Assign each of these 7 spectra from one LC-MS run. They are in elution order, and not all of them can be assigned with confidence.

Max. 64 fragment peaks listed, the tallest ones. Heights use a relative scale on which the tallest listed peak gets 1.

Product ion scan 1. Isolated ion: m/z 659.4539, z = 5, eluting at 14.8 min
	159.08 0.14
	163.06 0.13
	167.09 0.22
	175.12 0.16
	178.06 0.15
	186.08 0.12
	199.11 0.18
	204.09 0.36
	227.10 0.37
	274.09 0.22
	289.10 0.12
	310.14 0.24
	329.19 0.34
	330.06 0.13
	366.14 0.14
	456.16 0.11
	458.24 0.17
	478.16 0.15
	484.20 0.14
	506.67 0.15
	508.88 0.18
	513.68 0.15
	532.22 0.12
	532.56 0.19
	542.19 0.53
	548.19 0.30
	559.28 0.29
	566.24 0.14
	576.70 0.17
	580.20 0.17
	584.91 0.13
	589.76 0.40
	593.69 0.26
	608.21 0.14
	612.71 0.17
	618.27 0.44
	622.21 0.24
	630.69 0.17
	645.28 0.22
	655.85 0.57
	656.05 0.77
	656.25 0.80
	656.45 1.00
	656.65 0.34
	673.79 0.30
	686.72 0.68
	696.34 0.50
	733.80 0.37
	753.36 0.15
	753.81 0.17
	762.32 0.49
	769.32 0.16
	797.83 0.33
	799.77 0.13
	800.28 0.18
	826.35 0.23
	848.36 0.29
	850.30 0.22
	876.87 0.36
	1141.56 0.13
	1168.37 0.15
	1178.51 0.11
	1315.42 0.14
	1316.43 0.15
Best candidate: not identified

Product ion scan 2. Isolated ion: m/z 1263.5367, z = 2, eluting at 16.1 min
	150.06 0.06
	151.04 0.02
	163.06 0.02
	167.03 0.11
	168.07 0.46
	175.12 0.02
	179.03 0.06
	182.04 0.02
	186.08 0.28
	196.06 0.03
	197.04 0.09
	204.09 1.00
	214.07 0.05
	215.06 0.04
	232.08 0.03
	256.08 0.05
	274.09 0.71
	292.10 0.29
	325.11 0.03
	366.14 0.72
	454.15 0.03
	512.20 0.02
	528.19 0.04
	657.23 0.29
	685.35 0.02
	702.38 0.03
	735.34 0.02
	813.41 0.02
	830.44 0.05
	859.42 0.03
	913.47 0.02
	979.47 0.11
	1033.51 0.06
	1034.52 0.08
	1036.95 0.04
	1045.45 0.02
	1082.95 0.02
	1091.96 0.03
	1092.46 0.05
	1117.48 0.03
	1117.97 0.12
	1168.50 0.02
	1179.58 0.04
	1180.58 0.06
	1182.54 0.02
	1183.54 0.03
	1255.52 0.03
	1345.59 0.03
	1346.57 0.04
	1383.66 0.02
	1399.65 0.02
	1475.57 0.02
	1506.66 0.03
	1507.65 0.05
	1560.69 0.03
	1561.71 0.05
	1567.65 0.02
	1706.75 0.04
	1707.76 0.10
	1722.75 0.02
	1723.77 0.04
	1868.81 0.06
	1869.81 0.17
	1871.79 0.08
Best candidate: SQQPYNNQGQQQNM(ox)ESSGSQGGR
Certainty: unlikely
Peak identities: 175.12 y1, 735.34 y8, 1082.95 y20-H2O 2+, 1091.96 y20 2+, 1092.46 y20 2+ 13C

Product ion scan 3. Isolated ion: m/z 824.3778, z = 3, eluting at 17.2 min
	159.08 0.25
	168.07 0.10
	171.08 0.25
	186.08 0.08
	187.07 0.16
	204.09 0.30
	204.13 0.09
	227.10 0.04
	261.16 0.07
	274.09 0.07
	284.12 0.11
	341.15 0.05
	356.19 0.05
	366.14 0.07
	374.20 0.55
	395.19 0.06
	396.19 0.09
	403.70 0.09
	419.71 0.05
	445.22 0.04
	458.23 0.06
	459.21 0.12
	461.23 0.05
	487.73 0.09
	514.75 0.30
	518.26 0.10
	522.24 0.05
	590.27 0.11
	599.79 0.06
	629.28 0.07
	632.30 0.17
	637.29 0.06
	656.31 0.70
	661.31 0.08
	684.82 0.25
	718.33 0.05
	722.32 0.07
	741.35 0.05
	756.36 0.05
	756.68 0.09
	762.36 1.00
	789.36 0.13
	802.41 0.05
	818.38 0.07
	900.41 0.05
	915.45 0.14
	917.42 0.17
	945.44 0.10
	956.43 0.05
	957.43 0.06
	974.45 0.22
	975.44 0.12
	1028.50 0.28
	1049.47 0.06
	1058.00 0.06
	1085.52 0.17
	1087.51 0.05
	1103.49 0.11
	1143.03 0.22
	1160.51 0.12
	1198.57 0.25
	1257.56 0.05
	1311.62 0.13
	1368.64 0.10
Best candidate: GEP(ox)GPQGHAGAQGP(ox)P(ox)GP(ox)P(ox)GINGSP(ox)GGK
Certainty: possible
Could also be: GEPGP(ox)QGHAGAQGP(ox)P(ox)GP(ox)P(ox)GINGSP(ox)GGK, unlikely
Peak identities (best match): 159.08 a2, 171.08 internal-P(ox)G, 187.07 b2, 204.13 y2, 227.10 internal-P(ox)P(ox), 261.16 y3, 284.12 internal-GP(ox)P(ox), 341.15 internal-GP(ox)P(ox)G, 356.19 y4-H2O, 374.20 y4, 396.19 internal-P(ox)GPQ, 458.23 y10 2+, 461.23 y5, 514.75 y11 2+, 518.26 y6, 590.27 internal-P(ox)GPQGH, 599.79 y13 2+, 632.30 y7, 637.29 b14 2+, 656.31 y14 2+, 684.82 y15 2+, 722.32 b16 2+, 762.36 y25 3+, 802.41 y9, 818.38 prec-H2O 3+, 915.45 y10, 945.44 y21 2+, 957.43 b11-H2O, 975.44 b11, 1028.50 y11, 1049.47 b23 2+, 1058.00 y23 2+, 1085.52 y12, 1103.49 b12, 1143.03 y25 2+, 1160.51 b13, 1198.57 y13, 1311.62 y14, 1368.64 y15

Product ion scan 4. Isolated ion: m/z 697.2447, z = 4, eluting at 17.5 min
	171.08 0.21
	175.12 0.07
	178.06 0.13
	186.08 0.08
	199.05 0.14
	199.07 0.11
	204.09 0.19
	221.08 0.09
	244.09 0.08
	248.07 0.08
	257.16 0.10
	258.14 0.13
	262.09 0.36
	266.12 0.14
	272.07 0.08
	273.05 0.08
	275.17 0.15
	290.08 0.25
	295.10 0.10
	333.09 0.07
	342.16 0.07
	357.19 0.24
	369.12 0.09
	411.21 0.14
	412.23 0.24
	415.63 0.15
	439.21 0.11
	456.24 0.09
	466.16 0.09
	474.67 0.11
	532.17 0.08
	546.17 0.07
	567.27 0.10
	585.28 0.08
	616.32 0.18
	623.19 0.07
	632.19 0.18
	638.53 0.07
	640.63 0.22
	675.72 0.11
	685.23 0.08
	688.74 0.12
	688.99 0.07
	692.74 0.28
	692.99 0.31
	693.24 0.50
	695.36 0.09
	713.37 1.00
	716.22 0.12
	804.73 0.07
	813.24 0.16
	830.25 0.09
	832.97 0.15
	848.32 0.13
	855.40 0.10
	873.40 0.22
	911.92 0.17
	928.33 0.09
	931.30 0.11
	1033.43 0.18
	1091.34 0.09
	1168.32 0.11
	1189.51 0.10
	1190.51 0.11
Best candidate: C(cam)EC(cam)EHNTC(cam)GDSC(cam)DQC(cam)C(cam)PGFHQK
Certainty: confident
Peak identities: 244.09 internal-DQ, 248.07 internal-SC(cam), 257.16 y2-H2O, 258.14 y2-NH3, 262.09 a2, 266.12 internal-HQ, 272.07 b2-H2O, 275.17 y2, 290.08 b2, 333.09 internal-C(cam)GD, 342.16 internal-GFH, 357.19 y6 2+, 412.23 y3, 415.63 b6 2+, 439.21 internal-PGFH, 466.16 b7 2+, 546.17 b8 2+, 567.27 internal-PGFHQ, 616.32 y5, 623.19 b10-H2O 2+, 632.19 b10 2+, 675.72 b11 2+, 692.74 prec-H2O 4+, 692.99 prec-NH3 4+, 693.24 prec-NH3 4+ 13C, 713.37 y6, 716.22 b5, 804.73 b13-NH3 2+, 813.24 b13 2+, 830.25 b6, 832.97 y20 3+, 848.32 y14 2+, 873.40 y7, 928.33 y15 2+, 931.30 b7, 1033.43 y8, 1091.34 b8

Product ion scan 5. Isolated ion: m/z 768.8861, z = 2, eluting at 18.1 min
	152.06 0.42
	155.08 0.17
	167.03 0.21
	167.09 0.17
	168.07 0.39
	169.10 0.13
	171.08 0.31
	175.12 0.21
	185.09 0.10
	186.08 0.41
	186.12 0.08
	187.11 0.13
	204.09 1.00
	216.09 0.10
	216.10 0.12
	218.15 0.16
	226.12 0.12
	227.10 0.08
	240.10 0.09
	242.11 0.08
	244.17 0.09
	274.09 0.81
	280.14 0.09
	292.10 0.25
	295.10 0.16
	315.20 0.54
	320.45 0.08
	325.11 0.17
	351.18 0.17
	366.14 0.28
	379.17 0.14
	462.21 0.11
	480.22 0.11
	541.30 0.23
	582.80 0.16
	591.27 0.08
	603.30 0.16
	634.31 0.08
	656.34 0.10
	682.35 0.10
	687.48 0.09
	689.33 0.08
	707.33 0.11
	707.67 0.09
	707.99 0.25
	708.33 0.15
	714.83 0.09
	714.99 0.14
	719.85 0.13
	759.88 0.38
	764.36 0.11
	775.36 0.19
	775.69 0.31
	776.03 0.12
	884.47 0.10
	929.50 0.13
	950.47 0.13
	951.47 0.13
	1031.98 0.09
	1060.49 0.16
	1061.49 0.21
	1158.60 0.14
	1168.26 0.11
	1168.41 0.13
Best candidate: PSGHTQSVTTPEPAK
Certainty: confident
Peak identities: 185.09 b2, 218.15 y2, 242.11 b3, 315.20 y3, 351.18 a4, 379.17 b4, 462.21 b5-H2O, 480.22 b5, 541.30 y5, 759.88 prec-H2O 2+, 929.50 y9, 1158.60 y11

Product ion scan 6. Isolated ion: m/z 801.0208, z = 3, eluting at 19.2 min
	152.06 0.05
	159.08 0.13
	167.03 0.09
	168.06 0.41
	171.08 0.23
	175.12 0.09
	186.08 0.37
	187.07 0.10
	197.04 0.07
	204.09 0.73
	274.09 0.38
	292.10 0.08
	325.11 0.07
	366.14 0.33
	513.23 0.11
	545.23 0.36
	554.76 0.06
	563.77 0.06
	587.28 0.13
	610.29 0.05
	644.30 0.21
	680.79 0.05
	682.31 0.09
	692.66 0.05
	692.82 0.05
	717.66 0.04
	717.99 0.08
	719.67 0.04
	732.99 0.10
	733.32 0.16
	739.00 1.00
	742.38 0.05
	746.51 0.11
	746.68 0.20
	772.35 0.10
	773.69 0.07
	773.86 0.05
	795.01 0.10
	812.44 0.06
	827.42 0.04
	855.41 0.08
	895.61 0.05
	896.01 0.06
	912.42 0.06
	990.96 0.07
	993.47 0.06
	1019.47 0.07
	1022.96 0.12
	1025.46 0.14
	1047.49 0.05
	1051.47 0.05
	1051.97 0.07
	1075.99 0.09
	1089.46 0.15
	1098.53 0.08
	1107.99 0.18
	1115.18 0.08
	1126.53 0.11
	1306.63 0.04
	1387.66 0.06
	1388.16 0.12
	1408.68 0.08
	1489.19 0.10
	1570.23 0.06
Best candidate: GEP(ox)GP(ox)GGRPGFP(ox)GTP(ox)GM(ox)QGP(ox)P(ox)GER
Certainty: unlikely
Could also be: GEP(ox)GPGGRP(ox)GFP(ox)GTP(ox)GM(ox)QGP(ox)P(ox)GER, unlikely
Peak identities (best match): 159.08 a2, 175.12 y1, 187.07 b2, 513.23 y10-CH4SO 2+, 545.23 y10 2+, 587.28 y5, 644.30 y6, 680.79 y13 2+, 733.32 b16-NH3 2+, 739.00 y22 3+, 772.35 y7, 795.01 prec-H2O 3+, 990.96 y20-CH4SO 2+, 1019.47 y21-CH4SO 2+, 1022.96 y20 2+, 1025.46 y10-CH4SO, 1051.47 y21 2+, 1051.97 y21 2+ 13C, 1075.99 y22-CH4SO 2+, 1089.46 y10, 1107.99 y22 2+

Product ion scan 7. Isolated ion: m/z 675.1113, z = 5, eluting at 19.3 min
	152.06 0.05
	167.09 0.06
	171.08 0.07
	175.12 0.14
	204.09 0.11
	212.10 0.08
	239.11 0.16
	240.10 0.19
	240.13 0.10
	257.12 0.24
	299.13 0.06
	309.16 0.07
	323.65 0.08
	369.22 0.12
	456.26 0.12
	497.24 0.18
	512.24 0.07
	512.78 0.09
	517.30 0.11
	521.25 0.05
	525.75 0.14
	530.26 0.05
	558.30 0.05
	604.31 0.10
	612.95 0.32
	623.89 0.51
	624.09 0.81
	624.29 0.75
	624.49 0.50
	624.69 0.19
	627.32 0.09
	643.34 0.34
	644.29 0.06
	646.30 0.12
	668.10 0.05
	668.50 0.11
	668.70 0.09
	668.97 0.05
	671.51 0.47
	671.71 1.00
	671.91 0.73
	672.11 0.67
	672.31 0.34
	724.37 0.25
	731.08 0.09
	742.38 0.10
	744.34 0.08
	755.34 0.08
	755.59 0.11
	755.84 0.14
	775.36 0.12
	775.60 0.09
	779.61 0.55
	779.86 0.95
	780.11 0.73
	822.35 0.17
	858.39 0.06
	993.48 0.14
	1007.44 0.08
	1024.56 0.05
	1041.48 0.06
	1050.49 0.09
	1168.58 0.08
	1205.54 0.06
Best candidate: QQPPNSFSQQH(cam)SETQGAEKPDPESSHSPPR
Certainty: unlikely
Could also be: QQPPNSFSQQHSETQGAEK(cam)PDPESSHSPPR, unlikely
Peak identities (best match): 175.12 y1, 239.11 b2-H2O, 240.10 b2-NH3, 257.12 b2, 299.13 internal-PNS, 309.16 internal-PPN, 369.22 y3, 456.26 y4, 497.24 y9 2+, 623.89 y28 5+, 624.09 y28 5+ 13C, 624.29 y28 5+ 13C2, 624.49 y28 5+ 13C3, 671.51 prec-H2O 5+, 671.71 prec-NH3 5+, 671.91 prec-NH3 5+ 13C, 672.11 prec-NH3 5+ 13C2, 672.31 prec-NH3 5+ 13C3, 755.34 b20 3+, 858.39 y23 3+, 993.48 y9, 1205.54 y11

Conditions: Digestion protease: trypsin. The method of fragmentation was HCD.